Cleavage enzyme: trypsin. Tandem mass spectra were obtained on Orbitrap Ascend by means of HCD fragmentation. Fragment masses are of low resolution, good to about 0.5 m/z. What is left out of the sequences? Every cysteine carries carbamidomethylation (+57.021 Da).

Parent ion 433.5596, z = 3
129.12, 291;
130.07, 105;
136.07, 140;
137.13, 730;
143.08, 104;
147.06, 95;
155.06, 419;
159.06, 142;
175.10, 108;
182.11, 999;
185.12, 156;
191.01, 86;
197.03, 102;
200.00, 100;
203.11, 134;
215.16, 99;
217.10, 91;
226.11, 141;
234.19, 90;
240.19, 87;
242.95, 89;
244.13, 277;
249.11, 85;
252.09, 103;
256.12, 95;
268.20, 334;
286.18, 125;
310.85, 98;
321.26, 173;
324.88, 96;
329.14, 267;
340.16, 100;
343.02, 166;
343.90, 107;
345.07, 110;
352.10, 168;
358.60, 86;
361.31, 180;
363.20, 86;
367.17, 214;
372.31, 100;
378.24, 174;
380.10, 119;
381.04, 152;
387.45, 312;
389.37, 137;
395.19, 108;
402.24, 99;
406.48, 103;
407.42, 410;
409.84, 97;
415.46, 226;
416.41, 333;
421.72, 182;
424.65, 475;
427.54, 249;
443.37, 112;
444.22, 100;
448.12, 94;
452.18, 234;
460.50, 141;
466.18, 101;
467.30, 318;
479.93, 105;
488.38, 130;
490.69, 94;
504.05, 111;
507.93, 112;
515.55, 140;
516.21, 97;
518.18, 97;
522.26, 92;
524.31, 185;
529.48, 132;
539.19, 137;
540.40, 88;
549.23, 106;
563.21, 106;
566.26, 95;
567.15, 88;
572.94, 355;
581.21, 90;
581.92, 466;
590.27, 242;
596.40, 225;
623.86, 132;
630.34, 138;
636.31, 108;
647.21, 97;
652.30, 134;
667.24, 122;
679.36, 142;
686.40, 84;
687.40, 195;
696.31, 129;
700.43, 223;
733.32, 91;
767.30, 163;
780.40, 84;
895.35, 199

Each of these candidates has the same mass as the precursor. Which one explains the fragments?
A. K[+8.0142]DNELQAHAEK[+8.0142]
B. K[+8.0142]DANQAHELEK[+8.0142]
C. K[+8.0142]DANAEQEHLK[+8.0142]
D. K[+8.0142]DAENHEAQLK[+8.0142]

D: K[+8.0142]DAENHEAQLK[+8.0142]. Ion types: b and y; matched: 10 for A, 11 for B, 11 for C and 18 for D.

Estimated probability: 99%
Labelled peaks:
137.13	y(1)-H2O
155.06	y(1)
252.09	b(2)
268.20	y(2)
367.17	y(6)++
378.24	y(3)-H2O
416.41	b(7)++
424.65	y(7)++
452.18	b(4) or b(8)++
467.30	y(4)
516.21	b(9)++
524.31	y(9)++
566.26	b(5)
572.94	b(10)++
581.92	y(10)++
596.40	y(5)
733.32	y(6)